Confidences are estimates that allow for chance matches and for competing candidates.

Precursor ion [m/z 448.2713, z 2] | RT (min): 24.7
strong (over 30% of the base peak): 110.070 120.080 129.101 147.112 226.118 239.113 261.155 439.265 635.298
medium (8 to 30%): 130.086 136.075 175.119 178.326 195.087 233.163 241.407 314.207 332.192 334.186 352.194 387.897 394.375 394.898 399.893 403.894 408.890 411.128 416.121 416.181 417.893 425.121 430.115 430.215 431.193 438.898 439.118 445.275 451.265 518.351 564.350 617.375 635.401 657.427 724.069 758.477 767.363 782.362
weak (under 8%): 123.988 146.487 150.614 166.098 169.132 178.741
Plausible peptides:
1. HTIVLANK (confidence 99%)
Mods: none
Error: -0.7 ppm
Precursor neutral mass: 894.528 Da
Peak annotations:
147.112  y1
261.155  y2
332.192  y3
445.275  y4
657.427  y6
758.477  y7
239.113  b2
352.194  b3
451.265  b4
564.350  b5
129.101  y1-H2O
130.086  y1-NH3
334.186  b3-H2O
617.375  b6-H2O
439.265  p-H2O²⁺
314.207  internal TIV
110.070  Imm-H

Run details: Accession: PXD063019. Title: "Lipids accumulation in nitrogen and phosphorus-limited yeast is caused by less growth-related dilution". The study's record names Yarrowia lipolytica and Rhodotorula toruloides. Sample details: strain: IFO0880; material: cells; method: label-free data-dependent acquisition, Orbitrap Fusion Lumos. Proteins were subjected to digestion with trypsin. The fragmentation method was HCD.